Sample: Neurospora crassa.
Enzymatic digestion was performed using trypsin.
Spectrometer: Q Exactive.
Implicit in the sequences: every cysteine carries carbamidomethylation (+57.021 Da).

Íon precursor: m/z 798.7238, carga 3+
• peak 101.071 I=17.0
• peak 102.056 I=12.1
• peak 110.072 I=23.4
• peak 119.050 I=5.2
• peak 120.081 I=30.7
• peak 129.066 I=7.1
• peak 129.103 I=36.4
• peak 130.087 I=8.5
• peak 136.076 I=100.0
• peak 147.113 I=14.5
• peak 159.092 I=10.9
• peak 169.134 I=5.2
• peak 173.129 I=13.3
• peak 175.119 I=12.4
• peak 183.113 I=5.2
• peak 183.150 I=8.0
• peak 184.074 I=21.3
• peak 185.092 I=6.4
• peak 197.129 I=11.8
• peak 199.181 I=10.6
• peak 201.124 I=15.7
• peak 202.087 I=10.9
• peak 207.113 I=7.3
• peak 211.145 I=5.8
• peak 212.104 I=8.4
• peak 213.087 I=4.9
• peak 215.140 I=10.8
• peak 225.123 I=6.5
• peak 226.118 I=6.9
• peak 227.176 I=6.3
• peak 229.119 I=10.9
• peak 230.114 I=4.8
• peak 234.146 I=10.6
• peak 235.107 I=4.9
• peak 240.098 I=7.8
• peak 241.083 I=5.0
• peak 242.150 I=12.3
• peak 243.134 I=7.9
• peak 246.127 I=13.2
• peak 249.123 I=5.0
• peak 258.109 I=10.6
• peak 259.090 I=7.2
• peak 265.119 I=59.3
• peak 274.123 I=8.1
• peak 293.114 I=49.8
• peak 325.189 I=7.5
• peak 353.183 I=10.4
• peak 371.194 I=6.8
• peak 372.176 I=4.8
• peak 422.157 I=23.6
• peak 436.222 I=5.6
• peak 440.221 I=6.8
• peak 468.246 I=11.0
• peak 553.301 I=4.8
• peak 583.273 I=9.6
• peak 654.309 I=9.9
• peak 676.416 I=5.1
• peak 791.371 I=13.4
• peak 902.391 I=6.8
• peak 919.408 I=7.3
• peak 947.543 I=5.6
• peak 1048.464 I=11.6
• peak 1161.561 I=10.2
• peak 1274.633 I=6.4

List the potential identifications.
* YEELQTVEQLLEQHADSFSK: 99%

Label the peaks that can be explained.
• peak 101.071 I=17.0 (Imm-Q)
• peak 102.056 I=12.1 (Imm-E)
• peak 110.072 I=23.4 (Imm-H)
• peak 119.050 I=5.2 (?)
• peak 120.081 I=30.7 (Imm-F)
• peak 129.066 I=7.1 (?)
• peak 129.103 I=36.4 (y1-H2O)
• peak 130.087 I=8.5 (y1-NH3)
• peak 136.076 I=100.0 (Imm-Y)
• peak 147.113 I=14.5 (y1)
• peak 159.092 I=10.9 (?)
• peak 169.134 I=5.2 (?)
• peak 173.129 I=13.3 (internal TV-CO)
• peak 175.119 I=12.4 (?)
• peak 183.113 I=5.2 (internal TV-H2O)
• peak 183.150 I=8.0 (?)
• peak 184.074 I=21.3 (?)
• peak 185.092 I=6.4 (?)
• peak 197.129 I=11.8 (?)
• peak 199.181 I=10.6 (internal LL-CO)
• peak 201.124 I=15.7 (internal TV)
• peak 202.087 I=10.9 (?)
• peak 207.113 I=7.3 (internal SF-CO)
• peak 211.145 I=5.8 (?)
• peak 212.104 I=8.4 (internal QT-H2O)
• peak 213.087 I=4.9 (?)
• peak 215.140 I=10.8 (internal EL-CO)
• peak 225.123 I=6.5 (internal EL-H2O)
• peak 226.118 I=6.9 (?)
• peak 227.176 I=6.3 (internal LL)
• peak 229.119 I=10.9 (internal VE)
• peak 230.114 I=4.8 (internal QT)
• peak 234.146 I=10.6 (y2)
• peak 235.107 I=4.9 (internal SF)
• peak 240.098 I=7.8 (internal EQ-H2O)
• peak 241.083 I=5.0 (?)
• peak 242.150 I=12.3 (internal LQ)
• peak 243.134 I=7.9 (internal EL)
• peak 246.127 I=13.2 (?)
• peak 249.123 I=5.0 (?)
• peak 258.109 I=10.6 (internal EQ)
• peak 259.090 I=7.2 (?)
• peak 265.119 I=59.3 (a2)
• peak 274.123 I=8.1 (?)
• peak 293.114 I=49.8 (b2)
• peak 325.189 I=7.5 (?)
• peak 353.183 I=10.4 (internal ELQ-H2O)
• peak 371.194 I=6.8 (internal ELQ)
• peak 372.176 I=4.8 (internal EEL)
• peak 422.157 I=23.6 (b3)
• peak 436.222 I=5.6 (?)
• peak 440.221 I=6.8 (?)
• peak 468.246 I=11.0 (y4)
• peak 553.301 I=4.8 (?)
• peak 583.273 I=9.6 (y5)
• peak 654.309 I=9.9 (y6)
• peak 676.416 I=5.1 (?)
• peak 791.371 I=13.4 (y7)
• peak 902.391 I=6.8 (y8-NH3)
• peak 919.408 I=7.3 (?)
• peak 947.543 I=5.6 (?)
• peak 1048.464 I=11.6 (y9)
• peak 1161.561 I=10.2 (y10)
• peak 1274.633 I=6.4 (y11)

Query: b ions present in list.
b2 and b3.